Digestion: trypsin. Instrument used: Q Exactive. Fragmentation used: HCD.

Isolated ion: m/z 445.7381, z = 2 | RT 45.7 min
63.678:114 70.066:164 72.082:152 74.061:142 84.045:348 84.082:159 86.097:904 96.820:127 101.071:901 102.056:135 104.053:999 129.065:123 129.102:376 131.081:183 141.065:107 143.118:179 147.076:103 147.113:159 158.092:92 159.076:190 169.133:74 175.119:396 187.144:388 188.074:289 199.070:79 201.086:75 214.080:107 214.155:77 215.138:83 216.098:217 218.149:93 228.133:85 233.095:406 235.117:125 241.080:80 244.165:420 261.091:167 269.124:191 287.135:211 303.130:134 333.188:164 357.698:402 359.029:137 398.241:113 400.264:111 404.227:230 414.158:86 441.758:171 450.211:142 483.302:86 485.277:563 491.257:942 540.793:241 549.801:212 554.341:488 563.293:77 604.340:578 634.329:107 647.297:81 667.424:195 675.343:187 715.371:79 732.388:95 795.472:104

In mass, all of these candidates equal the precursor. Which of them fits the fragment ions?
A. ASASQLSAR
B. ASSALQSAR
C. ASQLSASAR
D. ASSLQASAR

Final answer: C, ASQLSASAR.

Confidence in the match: very high, 99%
Peak identities:
175.119 → y1
333.188 → y3
404.227 → y4
491.257 → y5
604.340 → y6
159.076 → b2
287.135 → b3
158.092 → y1-NH3
715.371 → y7-NH3
357.698 → y7-H2O 2+
141.065 → b2-H2O
269.124 → b3-H2O
131.081 → a2
84.045 → imm. Q-NH3
86.097 → imm. L/I
101.071 → imm. Q